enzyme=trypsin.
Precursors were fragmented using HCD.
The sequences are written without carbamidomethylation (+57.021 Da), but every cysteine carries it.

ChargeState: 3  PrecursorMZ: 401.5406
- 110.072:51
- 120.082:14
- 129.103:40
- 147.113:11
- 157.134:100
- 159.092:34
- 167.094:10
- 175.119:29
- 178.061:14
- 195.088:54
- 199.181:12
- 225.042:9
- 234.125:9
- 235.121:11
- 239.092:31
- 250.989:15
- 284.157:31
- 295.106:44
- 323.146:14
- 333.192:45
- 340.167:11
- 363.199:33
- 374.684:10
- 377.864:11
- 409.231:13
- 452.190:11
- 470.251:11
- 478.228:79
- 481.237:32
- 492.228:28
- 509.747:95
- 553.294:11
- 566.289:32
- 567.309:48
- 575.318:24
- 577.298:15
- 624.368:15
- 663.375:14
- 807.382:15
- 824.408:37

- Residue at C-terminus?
  The residue is lysine (K).

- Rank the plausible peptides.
  ALGHQEPHWK, confident

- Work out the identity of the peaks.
  110.072 H immonium
129.103 y1-H2O
147.113 y1
157.134 a2
159.092 W immonium
167.094 internal-GH-CO
195.088 internal-GH
235.121 internal-PH
284.157 y4^2
323.146 internal-GHQ
333.192 y2
340.167 y5-NH3^2
377.864 y9^3
452.190 internal-GHQE
470.251 y3
481.237 y7^2
509.747 y8^2
566.289 y9^2
567.309 y4
807.382 y6-NH3
824.408 y6